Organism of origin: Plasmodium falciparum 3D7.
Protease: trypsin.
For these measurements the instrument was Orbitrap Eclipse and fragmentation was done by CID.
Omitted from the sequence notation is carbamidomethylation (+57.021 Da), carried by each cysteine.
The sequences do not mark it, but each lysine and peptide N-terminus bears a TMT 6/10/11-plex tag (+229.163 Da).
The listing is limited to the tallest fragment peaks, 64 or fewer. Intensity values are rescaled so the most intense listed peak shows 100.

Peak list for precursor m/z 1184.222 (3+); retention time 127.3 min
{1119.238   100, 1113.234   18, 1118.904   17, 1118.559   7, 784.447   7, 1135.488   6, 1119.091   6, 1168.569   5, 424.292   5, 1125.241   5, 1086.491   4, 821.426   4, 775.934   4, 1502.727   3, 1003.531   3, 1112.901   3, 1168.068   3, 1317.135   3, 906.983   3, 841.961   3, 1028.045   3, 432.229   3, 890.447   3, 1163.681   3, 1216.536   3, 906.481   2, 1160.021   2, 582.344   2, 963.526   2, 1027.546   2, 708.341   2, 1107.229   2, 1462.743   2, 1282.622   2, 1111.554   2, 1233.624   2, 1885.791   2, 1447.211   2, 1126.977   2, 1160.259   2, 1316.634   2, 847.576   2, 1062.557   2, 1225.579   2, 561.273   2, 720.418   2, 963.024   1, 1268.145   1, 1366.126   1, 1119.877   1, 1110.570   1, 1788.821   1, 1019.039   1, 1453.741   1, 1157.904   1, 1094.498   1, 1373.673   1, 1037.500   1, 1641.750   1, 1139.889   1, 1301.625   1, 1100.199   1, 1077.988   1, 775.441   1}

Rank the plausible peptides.
SDEFLS(+79.97)LDNS(+79.97)EIEDQYISNDNKK [very high, 99%]

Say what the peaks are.
424.292 [y3^2] | 432.229 [b2] | 561.273 [b3] | 582.344 [y6^2] | 708.341 [b4] | 720.418 [y8^2] | 775.441 [y9-H2O^2] | 775.934 [y9-NH3^2] | 784.447 [y9^2] | 821.426 [b5] | 841.961 [y10^2] | 847.576 [y3] | 890.447 [b6-H3PO4] | 906.481 [y11^2] | 906.983 [y11^2 isotope] | 963.024 [y12^2] | 963.526 [y12^2 isotope] | 1003.531 [b7-H3PO4] | 1019.039 [y13-NH3^2] | 1027.546 [y13^2] | 1028.045 [y13^2 isotope] | 1118.559 [b8-H3PO4] | 1163.681 [y6] | 1168.068 [y15^2] | 1168.569 [y15^2 isotope] | 1216.536 [b8] | 1225.579 [y16^2] | 1316.634 [y18-H3PO4^2] | 1317.135 [y18-H3PO4^2 isotope] | 1885.791 [b14-H3PO4]

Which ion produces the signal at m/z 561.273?
The signal at m/z 561.273 corresponds to b3, namely the first 3 residues (SDE), charge 1+.